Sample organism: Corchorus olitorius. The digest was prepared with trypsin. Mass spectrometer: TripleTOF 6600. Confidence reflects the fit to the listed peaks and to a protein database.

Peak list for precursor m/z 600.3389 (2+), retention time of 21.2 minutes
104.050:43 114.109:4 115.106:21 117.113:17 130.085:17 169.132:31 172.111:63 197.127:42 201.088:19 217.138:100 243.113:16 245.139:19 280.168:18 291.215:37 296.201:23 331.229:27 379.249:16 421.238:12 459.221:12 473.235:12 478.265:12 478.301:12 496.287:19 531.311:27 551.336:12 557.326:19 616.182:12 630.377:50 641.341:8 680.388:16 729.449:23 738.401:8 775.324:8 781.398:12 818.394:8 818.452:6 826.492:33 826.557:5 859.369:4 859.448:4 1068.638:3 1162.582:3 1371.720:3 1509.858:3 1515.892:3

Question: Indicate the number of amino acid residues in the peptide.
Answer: It contains 11 residues.

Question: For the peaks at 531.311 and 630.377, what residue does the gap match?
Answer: Observed difference: 99.066. Matching residue: valine (V). Residue mass: 99.068.

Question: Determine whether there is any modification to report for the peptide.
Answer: Nope.

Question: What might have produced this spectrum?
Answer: MIEPVVAELAK
Probability correct: 0.99
Close rivals: none close

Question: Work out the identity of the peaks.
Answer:
104.050 M immonium
130.085 y1-NH3
169.132 internal-PV-CO
197.127 internal-PV
201.088 internal-AE
217.138 a2
245.139 b2
331.229 y3
478.265 y9^2
531.311 y5
630.377 y6
729.449 y7
826.492 y8
1068.638 y10

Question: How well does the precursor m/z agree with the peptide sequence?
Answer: The mass error is +0.1 ppm, as the calculated m/z is 600.3388.

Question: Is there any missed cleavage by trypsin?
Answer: None.